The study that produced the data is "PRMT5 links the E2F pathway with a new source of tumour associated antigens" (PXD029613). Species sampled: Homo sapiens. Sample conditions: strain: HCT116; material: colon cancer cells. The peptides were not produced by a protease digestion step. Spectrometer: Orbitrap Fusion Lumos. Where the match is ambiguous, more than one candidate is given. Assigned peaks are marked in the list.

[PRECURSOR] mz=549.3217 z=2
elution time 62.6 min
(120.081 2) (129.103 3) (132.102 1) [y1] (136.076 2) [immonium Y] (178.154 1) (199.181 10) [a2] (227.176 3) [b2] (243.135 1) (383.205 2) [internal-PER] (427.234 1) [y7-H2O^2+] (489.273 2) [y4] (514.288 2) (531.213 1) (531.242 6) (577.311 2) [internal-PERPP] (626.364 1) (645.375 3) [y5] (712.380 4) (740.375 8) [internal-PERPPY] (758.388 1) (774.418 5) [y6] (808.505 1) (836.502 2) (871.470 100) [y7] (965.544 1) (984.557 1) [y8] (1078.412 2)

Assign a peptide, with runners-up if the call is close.
LLPERPPYL, probability 0.99

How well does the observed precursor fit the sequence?
Theoretical m/z 549.3213; mass error +0.7 ppm.

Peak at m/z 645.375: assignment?
m/z 645.375 represents y5, namely the last 5 residues (RPPYL), charge 1+.